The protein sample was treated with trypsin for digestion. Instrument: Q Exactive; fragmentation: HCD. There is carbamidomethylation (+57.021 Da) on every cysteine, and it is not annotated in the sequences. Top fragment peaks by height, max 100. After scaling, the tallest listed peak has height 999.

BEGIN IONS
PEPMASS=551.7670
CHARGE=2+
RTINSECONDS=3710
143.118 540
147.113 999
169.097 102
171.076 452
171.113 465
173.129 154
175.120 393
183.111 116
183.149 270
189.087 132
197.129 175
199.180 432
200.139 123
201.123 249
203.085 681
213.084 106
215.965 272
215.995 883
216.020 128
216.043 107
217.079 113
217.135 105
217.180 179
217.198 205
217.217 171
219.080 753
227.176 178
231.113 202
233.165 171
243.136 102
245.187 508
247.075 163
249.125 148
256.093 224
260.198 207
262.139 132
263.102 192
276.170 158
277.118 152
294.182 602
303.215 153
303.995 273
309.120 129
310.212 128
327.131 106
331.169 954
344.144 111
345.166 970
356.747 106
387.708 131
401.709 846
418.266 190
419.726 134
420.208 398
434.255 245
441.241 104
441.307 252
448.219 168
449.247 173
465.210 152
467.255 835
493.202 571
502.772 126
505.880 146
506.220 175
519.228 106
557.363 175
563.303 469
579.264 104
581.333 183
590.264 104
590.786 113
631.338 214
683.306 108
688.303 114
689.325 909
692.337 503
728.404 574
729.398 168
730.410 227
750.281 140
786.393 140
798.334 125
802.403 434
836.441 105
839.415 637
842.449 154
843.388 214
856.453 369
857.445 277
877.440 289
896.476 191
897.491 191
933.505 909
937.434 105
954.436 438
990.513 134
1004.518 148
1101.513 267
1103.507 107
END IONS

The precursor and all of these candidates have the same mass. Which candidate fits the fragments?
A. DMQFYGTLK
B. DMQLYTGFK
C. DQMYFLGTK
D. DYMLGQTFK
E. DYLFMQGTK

A
Totals of matched b and y ions: 7 for A, 5 for B, 4 for C, 2 for D and 2 for E.

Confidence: 0.99
Assignments: {"147.113": "y1", "201.123": "y4-NH3²⁺", "219.080": "a2", "247.075": "b2", "260.198": "y2", "418.266": "y4", "419.726": "y7-H2O²⁺", "581.333": "y5", "728.404": "y6", "839.415": "y7-NH3", "856.453": "y7"}